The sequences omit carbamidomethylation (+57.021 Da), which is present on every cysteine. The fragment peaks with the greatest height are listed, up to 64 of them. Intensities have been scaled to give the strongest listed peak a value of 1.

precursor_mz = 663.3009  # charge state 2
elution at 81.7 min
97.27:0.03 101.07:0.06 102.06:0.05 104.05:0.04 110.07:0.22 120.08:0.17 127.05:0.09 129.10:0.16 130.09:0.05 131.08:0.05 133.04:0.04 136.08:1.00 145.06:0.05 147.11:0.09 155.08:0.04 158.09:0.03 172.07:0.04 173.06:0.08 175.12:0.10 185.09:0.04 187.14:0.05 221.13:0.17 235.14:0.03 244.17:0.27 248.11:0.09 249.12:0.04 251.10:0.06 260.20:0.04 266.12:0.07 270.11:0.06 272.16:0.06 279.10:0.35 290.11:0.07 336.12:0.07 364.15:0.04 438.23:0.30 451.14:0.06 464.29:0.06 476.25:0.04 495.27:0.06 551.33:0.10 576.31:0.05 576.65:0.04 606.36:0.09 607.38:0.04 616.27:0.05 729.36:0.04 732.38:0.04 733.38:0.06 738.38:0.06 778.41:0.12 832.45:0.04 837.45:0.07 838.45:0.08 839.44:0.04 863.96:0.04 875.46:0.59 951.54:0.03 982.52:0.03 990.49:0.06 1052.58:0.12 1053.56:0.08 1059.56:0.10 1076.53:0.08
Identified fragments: y1 = 147.11; y2 = 260.20; y4 = 464.29; y6 = 606.36; y8 = 778.41; y9 = 875.46; y9++ = 438.23; y10 = 990.49; b2 = 173.06; b3 = 336.12; b4 = 451.14; y1-H2O = 129.10; y1-NH3 = 130.09; a2 = 145.06; int PG = 155.08; int DY-CO = 251.10; int DPG = 270.11; int DY = 279.10; F immonium = 120.08; Y immonium = 136.08
Best hit: GDYDPGDAAGFIK
Confidence: probable
Modifications: none; Calculated monoisotopic mass: 1324.5935 Da; Precursor error: -4.7 ppm; Observed mass: 1324.587 Da; Order taken from the database: G1-D2, G6-D7, G10-F11

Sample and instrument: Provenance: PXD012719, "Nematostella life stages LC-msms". Biological source: Nematostella vectensis. The protease here was trypsin. For these measurements the instrument was Q Exactive and fragmentation was done by HCD.